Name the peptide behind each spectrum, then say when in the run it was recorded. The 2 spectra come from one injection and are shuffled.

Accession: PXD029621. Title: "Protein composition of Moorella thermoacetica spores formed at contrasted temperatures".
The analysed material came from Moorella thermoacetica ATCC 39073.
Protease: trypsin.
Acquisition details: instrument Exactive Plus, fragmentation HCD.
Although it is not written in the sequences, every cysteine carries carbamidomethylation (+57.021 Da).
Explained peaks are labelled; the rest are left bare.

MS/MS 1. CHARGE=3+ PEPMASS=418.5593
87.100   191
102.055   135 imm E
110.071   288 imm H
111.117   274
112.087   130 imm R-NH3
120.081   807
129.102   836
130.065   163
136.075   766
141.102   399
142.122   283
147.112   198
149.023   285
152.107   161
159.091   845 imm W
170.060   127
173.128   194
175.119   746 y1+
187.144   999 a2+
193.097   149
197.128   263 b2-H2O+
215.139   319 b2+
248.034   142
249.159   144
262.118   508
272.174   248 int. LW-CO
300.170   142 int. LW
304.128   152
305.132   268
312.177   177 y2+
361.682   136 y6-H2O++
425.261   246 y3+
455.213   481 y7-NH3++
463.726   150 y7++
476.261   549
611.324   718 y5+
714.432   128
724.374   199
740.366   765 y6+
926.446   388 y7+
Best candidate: LTLWEGEIHR
P(correct): 99%
Eluted at 48.7 min

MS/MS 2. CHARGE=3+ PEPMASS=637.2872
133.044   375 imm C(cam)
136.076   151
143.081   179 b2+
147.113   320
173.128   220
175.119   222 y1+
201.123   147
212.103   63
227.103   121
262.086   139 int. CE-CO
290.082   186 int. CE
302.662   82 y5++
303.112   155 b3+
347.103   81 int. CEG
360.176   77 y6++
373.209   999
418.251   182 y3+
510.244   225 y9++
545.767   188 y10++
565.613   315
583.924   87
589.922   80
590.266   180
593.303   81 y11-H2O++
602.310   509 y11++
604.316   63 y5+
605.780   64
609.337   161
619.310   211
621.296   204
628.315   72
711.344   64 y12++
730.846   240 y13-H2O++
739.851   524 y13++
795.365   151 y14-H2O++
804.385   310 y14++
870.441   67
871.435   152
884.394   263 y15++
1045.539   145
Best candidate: AACEGW[+31.9898]LAGKDDADRSR
P(correct): 90%
Eluted at 20.3 min